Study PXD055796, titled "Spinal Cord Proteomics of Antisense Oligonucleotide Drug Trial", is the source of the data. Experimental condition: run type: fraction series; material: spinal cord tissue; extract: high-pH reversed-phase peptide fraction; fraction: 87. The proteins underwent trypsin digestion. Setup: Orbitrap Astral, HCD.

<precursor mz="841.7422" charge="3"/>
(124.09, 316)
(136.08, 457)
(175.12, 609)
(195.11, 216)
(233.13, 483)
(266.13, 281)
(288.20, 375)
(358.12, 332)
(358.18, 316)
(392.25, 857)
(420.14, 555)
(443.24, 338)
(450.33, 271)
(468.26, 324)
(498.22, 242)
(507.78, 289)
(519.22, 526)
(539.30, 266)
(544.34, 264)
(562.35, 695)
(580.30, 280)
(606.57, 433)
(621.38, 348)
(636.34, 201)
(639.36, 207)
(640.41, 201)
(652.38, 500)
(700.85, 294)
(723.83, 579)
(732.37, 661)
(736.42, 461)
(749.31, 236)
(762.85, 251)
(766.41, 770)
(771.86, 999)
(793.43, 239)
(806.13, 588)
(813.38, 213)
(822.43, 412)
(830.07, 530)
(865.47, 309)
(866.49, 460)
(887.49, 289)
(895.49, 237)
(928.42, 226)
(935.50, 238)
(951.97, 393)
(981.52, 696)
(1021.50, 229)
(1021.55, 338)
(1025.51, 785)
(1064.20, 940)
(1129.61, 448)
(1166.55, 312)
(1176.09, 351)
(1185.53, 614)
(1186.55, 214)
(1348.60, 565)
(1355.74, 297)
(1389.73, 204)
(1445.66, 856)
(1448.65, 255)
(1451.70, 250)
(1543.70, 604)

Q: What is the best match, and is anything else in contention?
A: [TMTpro]-SIGSSGTSPPYC[Carbamidomethyl]C[Carbamidomethyl]VDLYSLR 99%

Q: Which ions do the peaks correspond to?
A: 136.08 [Y immonium] | 175.12 [y1] | 288.20 [y2] | 358.18 [internal PPY] | 392.25 [b1] | 420.14 [internal C[Carbamidomethyl]C[Carbamidomethyl]V] | 544.34 [b3-H2O] | 562.35 [b3] | 736.42 [b5] | 762.85 [y12-H2O++] | 766.41 [y6] | 771.86 [y12++] | 793.43 [b6] | 865.47 [y7] | 981.52 [b8] | 1025.51 [y8] | 1185.53 [y9] | 1348.60 [y10] | 1445.66 [y11]

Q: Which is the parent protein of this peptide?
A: BCAS3 microtubule associated cell migration factor (BCAS3, Q9H6U6), residues 154 to 173.

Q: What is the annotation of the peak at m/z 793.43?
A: Identity of m/z 793.43: b6 - the first 6 residues (SIGSSG), charge 1+.